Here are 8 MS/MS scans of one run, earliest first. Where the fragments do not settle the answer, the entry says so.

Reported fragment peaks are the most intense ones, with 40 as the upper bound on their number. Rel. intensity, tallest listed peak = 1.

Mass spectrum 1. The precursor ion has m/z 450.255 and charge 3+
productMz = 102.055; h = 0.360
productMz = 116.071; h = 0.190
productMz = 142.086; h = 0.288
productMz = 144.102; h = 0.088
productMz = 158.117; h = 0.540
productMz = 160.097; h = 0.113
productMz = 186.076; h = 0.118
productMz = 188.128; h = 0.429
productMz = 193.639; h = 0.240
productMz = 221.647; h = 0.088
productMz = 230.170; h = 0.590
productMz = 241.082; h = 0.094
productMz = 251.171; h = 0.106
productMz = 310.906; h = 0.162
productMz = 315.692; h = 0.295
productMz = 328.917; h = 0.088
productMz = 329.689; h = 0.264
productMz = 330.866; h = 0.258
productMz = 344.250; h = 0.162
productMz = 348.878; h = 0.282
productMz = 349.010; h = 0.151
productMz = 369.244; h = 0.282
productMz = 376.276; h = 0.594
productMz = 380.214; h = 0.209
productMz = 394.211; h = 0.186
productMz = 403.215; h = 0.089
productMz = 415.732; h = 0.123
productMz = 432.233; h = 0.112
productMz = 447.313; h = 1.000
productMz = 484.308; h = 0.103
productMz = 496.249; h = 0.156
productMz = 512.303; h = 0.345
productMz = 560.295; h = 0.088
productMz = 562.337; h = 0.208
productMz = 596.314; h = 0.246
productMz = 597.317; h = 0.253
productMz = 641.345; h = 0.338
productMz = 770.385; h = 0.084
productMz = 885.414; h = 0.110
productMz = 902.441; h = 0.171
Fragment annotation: 102.055 = imm E, 193.639 = b1(2+), 230.170 = tag ion, 329.689 = b3(2+), 376.276 = y1, 394.211 = b4(2+), 447.313 = y2, 512.303 = b2-17, 562.337 = y3, 641.345 = b3-17, 770.385 = b4-17, 885.414 = b5-17, 902.441 = b5
Top hit: [TMT6plex]-RE[Methyl]EEDAK[TMT6plex] (prob. 0.80); [TMT6plex]-REE[Methyl]EDAK[TMT6plex] (prob. 0.10)
The doubt is over which residue is modified.
Neutral mass: 1347.743 Da

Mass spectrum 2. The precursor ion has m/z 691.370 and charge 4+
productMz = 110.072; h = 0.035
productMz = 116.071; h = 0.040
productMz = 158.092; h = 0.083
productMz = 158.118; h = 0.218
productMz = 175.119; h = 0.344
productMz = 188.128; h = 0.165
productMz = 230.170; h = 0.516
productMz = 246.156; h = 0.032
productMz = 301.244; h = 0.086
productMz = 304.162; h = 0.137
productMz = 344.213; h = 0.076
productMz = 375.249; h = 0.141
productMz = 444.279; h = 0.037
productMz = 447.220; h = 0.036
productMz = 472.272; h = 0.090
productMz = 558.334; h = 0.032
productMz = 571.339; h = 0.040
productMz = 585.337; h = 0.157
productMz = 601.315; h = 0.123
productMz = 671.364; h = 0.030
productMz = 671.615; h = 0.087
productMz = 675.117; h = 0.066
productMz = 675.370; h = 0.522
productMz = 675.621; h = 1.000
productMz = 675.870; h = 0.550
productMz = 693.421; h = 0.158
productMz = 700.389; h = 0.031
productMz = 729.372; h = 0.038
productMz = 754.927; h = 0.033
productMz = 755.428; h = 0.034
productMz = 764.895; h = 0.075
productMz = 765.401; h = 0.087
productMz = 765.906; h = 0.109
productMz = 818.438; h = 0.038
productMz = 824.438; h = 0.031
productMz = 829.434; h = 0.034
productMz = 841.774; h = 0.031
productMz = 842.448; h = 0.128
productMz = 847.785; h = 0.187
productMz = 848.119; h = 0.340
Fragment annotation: 158.092 = y1-17, 175.119 = y1, 230.170 = tag ion, 304.162 = y2, 344.213 = b1, 444.279 = a2, 447.220 = y3, 472.272 = b2, 601.315 = b3, 675.370 = parent-64(4+), 675.621 = parent-64(4+)+i, 675.870 = parent-64(4+)+2i, 729.372 = b4, 765.401 = y10(2+), 765.906 = y10(2+)+i, 842.448 = b10-18(2+)
Top hit: [TMT6plex]-NQEQM[Oxidation]K[TMT6plex]PLEEK[TMT6plex]QEE[Methyl]ER (prob. 0.65); [TMT6plex]-NQEQM[Oxidation]K[TMT6plex]PLEEK[TMT6plex]QEEE[Methyl]R (prob. 0.10)
The doubt is over which residue is modified.
Neutral mass: 2761.451 Da

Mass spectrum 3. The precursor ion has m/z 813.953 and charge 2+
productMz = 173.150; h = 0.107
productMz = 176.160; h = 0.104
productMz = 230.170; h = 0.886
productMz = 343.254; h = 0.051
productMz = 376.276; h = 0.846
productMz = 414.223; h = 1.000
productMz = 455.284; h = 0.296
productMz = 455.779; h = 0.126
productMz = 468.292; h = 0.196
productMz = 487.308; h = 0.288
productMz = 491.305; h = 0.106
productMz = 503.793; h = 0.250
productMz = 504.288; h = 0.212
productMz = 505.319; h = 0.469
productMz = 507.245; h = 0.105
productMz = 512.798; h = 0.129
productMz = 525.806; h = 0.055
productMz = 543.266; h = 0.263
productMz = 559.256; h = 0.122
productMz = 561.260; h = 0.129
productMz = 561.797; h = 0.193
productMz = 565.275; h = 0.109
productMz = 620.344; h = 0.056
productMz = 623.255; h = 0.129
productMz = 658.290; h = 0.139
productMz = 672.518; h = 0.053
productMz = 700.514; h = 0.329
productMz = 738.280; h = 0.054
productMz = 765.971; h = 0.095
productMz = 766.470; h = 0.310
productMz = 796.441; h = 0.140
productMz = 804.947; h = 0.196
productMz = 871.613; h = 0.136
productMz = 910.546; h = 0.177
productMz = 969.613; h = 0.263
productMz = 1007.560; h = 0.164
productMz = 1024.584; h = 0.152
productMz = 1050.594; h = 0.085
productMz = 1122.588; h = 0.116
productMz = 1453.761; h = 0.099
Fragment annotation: 230.170 = tag ion, 343.254 = b1, 376.276 = y1, 487.308 = y2-18, 505.319 = y2, 561.797 = b6(2+), 658.290 = y3, 672.518 = a2, 700.514 = b2, 804.947 = parent-18(2+), 969.613 = b5, 1122.588 = b6
Top hit: [TMT6plex]-IK[TMT6plex]PGDDEK[TMT6plex] with a calcium ion in place of two protons (+37.947 Da) (unlocalised) (prob. 0.90)
Neutral mass: 1625.891 Da

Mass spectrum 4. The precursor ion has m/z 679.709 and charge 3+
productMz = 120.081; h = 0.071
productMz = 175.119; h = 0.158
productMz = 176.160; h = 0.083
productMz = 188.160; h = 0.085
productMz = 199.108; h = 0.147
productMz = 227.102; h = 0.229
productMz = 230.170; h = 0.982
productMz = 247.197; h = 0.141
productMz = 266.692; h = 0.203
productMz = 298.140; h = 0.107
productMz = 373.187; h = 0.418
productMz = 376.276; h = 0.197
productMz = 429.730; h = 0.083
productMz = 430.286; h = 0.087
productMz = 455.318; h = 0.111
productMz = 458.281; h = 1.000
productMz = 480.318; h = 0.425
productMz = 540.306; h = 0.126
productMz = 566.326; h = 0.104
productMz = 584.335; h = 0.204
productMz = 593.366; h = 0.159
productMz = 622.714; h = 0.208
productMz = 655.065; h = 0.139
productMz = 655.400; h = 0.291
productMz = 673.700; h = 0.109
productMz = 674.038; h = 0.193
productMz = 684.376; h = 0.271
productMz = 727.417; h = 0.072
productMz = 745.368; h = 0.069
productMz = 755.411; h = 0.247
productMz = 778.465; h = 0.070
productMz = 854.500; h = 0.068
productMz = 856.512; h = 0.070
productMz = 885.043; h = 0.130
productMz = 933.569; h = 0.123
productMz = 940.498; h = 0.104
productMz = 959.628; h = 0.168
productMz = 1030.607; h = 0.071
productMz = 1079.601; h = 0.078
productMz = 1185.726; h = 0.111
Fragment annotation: 175.119 = y1, 230.170 = tag ion, 266.692 = y2(2+), 373.187 = b4(2+), 429.730 = b5(2+), 540.306 = y7(2+), 673.700 = parent-17(3+), 674.038 = parent-17(3+)+i, 745.368 = b4, 940.498 = b6-17, 1079.601 = y7
Top hit: [TMT6plex]-DREDLVPYTGEK[TMT6plex]R at M+1 (prob. 0.65)
Neutral mass: 2036.105 Da (M+1 peak)

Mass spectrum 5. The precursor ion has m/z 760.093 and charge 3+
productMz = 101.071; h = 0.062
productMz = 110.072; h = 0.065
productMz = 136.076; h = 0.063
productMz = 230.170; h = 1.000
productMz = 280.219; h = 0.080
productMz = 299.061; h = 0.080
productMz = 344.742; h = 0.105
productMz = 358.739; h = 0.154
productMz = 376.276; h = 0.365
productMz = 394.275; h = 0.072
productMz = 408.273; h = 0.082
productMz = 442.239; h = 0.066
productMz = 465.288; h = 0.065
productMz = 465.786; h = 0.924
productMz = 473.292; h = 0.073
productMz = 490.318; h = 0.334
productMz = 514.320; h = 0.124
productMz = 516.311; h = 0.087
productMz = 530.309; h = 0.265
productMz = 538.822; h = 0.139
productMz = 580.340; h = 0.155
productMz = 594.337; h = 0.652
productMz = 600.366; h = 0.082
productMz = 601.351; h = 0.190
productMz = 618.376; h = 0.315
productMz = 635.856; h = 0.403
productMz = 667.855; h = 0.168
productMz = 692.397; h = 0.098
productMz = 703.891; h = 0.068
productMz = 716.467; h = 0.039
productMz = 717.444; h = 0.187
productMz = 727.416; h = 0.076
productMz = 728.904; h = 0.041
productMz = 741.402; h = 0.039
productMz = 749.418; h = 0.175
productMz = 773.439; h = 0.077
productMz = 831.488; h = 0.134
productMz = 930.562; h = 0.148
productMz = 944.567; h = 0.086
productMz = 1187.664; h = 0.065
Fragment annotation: 101.071 = imm Q, 230.170 = tag ion, 358.739 = b2(2+), 376.276 = y1, 408.273 = b3(2+), 465.786 = b4(2+), 473.292 = y2-17, 490.318 = y2, 530.309 = b5(2+), 594.337 = b6(2+), 600.366 = y3-18, 601.351 = y3-17, 618.376 = y3, 667.855 = b7(2+), 716.467 = b2, 717.444 = y4, 831.488 = y5, 930.562 = b4, 944.567 = y6, 1187.664 = b6
Top hit: [TMT6plex]-K[TMT6plex]EVDEQM[Oxidation]LNVQNK[TMT6plex] (prob. 0.99)
Molecular formula: C89[13C]12H171N22[15N]3O31S
Explained intensity: 72%
Neutral mass: 2277.257 Da
Cleavage: one end was not made by the enzyme

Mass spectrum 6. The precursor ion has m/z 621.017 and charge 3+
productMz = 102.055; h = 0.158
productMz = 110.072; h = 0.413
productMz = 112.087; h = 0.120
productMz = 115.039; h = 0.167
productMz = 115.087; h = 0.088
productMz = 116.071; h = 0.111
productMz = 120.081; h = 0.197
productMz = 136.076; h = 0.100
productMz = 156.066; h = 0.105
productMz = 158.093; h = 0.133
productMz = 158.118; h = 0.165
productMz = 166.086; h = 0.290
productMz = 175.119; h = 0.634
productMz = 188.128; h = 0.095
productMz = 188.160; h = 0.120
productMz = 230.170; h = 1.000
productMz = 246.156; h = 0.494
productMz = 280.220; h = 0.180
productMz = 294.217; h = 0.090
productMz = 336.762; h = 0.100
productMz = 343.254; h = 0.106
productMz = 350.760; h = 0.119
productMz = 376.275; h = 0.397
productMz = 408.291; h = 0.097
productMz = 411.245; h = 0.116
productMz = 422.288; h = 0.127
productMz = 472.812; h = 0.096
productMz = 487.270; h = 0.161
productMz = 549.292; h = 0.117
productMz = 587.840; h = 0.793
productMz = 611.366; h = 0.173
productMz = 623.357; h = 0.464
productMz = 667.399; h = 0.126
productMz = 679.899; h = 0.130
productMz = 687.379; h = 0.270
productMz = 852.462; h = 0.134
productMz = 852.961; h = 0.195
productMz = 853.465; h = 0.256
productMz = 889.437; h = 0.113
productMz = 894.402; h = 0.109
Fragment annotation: 102.055 = imm E, 112.087 = imm R-17, 158.093 = y1-17, 175.119 = y1, 230.170 = tag ion, 246.156 = y2, 294.217 = b1(2+), 350.760 = b2(2+), 422.288 = b3(2+), 587.840 = b6(2+), 623.357 = b7(2+), 679.899 = b8(2+), 687.379 = y6, 889.437 = y8
Top hit: [TMT6plex]-K[TMT6plex]LE[Methyl]ESDALQEAR (prob. 0.85)
Molecular formula: C74[13C]8H139N19[15N]2O27
Explained intensity: 52%
Neutral mass: 1860.029 Da

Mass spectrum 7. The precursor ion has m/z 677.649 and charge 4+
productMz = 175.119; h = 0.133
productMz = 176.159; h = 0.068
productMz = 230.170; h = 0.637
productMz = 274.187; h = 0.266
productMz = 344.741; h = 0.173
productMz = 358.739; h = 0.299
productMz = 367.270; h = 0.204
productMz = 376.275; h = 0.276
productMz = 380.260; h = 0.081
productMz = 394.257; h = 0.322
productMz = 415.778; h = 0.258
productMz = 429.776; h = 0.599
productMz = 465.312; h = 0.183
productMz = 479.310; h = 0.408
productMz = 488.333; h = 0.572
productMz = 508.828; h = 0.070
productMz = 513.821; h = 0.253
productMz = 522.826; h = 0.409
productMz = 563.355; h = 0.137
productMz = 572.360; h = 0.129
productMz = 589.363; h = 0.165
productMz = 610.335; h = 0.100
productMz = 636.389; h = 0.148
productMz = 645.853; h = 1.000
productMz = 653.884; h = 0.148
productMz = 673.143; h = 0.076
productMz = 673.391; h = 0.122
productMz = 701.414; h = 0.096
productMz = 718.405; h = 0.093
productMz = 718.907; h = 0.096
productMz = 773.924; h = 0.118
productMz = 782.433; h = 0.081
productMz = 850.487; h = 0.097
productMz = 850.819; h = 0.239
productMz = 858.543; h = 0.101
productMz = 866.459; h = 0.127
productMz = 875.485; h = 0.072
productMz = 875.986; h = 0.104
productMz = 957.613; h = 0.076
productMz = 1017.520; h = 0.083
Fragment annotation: 230.170 = tag ion, 358.739 = b2(2+), 367.270 = y2(2+), 376.275 = y1, 394.257 = b3(2+), 429.776 = b4(2+), 479.310 = b5(2+), 488.333 = y4(2+), 513.821 = b6-18(2+), 522.826 = b6(2+), 563.355 = b7-18(2+), 572.360 = b7(2+), 589.363 = y6(2+), 636.389 = b8(2+), 653.884 = y7(2+), 673.143 = parent-17(4+), 673.391 = parent-17(4+)+i, 718.405 = y8(2+), 718.907 = y8(2+)+i, 773.924 = y9-17(2+), 782.433 = y9(2+), 858.543 = b4, 866.459 = b12(2+), 875.485 = y11(2+), 875.986 = y11(2+)+i, 957.613 = b5
Top hit: [TMT6plex]-K[TMT6plex]EAAVSVQEESDLEK[TMT6plex]K[TMT6plex] at M+1 (prob. 0.99)
Molecular formula: C107[13C]16H208N24[15N]4O38
Explained intensity: 67%
Neutral mass: 2706.567 Da (M+1 peak)

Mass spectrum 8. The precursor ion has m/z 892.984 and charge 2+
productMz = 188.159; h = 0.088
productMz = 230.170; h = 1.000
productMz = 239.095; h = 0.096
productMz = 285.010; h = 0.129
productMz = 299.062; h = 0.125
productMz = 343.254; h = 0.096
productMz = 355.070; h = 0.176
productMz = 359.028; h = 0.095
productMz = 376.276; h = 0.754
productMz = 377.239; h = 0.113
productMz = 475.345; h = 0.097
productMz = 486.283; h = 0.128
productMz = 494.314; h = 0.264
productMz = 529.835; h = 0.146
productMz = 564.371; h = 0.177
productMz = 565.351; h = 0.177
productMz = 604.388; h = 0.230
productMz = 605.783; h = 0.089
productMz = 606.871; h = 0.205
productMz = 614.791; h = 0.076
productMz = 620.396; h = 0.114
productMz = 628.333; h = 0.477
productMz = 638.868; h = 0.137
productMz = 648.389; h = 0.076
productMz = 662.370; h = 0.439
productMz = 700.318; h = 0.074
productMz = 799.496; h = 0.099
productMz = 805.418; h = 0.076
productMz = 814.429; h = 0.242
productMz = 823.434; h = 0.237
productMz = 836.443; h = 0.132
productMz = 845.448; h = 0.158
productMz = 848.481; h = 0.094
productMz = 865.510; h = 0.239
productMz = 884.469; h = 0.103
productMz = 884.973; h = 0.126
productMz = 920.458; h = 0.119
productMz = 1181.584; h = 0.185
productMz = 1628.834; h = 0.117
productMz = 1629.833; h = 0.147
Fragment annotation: 230.170 = tag ion, 343.254 = b1, 376.276 = y1, 475.345 = y2, 604.388 = y3, 848.481 = b5, 884.469 = parent-17(2+), 884.973 = parent-17(2+)+i, 920.458 = y5-17, 1181.584 = b7
Top hit: [TMT6plex]-LYREGW[Dioxidation]DEVK[TMT6plex] (prob. 0.85)
Molecular formula: C75[13C]8H127N17[15N]2O24
Explained intensity: 37%
Neutral mass: 1783.953 Da

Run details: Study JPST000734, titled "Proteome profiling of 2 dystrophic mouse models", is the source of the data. Taxon: Mus musculus. The sample: strain: C57BL/6 background; material: tibialis anterior muscle; health: mixed: healthy and Duchenne muscular dystrophy models; multiplexed genotypes: wild type, mdx, mdx52 (3 mice each); fraction: IEF fraction 63. The proteins had been digested by trypsin. Instrument and fragmentation method: Q Exactive, HCD.